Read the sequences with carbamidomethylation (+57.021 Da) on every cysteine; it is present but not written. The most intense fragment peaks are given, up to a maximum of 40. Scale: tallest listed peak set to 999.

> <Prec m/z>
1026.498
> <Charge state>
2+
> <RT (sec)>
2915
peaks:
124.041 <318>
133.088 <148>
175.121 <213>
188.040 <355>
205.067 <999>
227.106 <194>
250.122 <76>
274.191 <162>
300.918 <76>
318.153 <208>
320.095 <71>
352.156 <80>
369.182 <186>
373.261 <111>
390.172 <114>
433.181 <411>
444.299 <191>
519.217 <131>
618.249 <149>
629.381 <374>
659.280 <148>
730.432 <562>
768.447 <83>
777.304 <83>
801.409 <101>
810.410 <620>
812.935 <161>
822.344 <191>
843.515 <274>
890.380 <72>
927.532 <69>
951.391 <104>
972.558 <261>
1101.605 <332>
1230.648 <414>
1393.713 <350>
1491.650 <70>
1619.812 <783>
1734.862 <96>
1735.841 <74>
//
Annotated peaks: 175.121 (y1), 274.191 (y2), 373.261 (y3), 444.299 (y4), 629.381 (y6), 730.432 (y7), 843.515 (y8), 972.558 (y9), 1101.605 (y10), 1230.648 (y11), 1393.713 (y12), 1619.812 (y14), 810.410 (y14^2), 205.067 (b2), 318.153 (b3), 433.181 (b4), 659.280 (b6), 822.344 (b7), 951.391 (b8), 801.409 (y14-H2O^2), 369.182 (b4-CH4SO), 227.106 (int. PE), 390.172 (int. PEY), 519.217 (int. PEYE), 777.304 (int. PEYEEE)
Top candidate: GM(+15.99)LDPEYEEEITGQAVVR
Match probability: 99%
Mods: oxidation on M2
Elemental formula: C87H138N22O33S
Monoisotopic mass: 2050.9517 Da
Share of listed intensity explained: 80%
Bond coverage: 14 of 17
Source protein: Translation initiation factor IF-2 (infB, A0A5F0MBC6)
Protein positions: 700-717
Species: Carnobacterium divergens
Measured neutral mass: 2050.981 Da
Order not shown by the fragments: G1-M2, P5-E6, G13-Q14

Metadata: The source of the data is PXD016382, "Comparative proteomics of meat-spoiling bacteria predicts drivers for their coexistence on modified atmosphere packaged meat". Experimental condition: material: bacterial cells; medium: meat simulation medium; time: exponential growth phase. Digestion: trypsin. How were the spectra acquired? On Q Exactive HF-X, using HCD.